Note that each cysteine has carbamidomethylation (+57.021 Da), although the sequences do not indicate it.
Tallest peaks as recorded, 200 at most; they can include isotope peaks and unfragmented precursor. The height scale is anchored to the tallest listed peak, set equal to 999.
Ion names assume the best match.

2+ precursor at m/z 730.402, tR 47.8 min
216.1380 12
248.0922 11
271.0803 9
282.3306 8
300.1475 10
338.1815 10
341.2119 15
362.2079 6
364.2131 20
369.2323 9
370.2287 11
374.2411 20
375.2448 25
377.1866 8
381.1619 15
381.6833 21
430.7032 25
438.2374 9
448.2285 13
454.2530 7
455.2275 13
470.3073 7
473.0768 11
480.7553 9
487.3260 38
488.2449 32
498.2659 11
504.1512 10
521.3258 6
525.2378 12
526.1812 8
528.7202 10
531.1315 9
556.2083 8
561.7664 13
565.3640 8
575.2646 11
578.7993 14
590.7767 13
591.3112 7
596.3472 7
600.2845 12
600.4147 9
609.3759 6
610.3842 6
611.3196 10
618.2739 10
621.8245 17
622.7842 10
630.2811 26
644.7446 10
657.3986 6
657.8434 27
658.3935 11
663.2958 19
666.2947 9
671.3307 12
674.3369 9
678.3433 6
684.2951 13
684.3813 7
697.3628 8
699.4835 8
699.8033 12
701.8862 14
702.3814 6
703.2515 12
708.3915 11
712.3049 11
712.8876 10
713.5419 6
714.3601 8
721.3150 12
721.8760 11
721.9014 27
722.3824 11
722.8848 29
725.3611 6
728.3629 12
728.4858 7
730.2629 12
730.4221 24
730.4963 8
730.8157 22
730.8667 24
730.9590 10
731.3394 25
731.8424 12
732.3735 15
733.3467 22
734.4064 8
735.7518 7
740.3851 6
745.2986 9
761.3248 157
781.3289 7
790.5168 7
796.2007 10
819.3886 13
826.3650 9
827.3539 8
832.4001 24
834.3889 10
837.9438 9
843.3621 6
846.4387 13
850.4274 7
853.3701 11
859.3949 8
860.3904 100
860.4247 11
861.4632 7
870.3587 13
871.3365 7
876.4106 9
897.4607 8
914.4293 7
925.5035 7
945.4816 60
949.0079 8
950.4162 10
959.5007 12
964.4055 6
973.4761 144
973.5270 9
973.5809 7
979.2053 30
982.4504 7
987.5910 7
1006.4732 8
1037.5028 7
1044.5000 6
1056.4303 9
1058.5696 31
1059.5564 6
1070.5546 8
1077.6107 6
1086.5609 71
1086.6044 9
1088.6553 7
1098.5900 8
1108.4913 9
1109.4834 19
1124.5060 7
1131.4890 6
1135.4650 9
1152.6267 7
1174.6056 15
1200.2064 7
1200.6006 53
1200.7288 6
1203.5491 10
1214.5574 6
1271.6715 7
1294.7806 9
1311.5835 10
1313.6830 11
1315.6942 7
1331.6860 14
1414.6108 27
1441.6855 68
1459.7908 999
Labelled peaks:
374.2411 y3 +NIK
487.3260 y4 +I
600.4147 y5 +I
699.4835 y6 +V
630.2811 b5
761.3248 b6 +M
381.1619 b6^2+
860.3904 b7 +V
430.7032 b7^2+
973.4761 b8 +I
1086.5609 b9 +I
1200.6006 b10 +N
1313.6830 b11 +I
843.3621 b7-17
832.4001 a7
945.4816 a8
1058.5696 a9
721.8760 p-17^2+
1459.7908 p
722.3824 p-17^2+ iso1
Candidate sequences:
1. REETNMVIINIK | secure, 99%
Modifications: none | Intensity explained: 53% | Backbone bonds with an ion: 7 of 11 | Protein: Alpha-2-macroglobulin-like (LOC116038854, A0A8C9Y2E2) | Location: 1384-1395 | Neutral mass: 1458.789 Da | Residues whose order the peaks leave open: R1-N5

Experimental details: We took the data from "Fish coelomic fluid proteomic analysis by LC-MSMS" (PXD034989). Proteins were digested with trypsin. Tandem mass spectra were obtained on timsTOF Pro.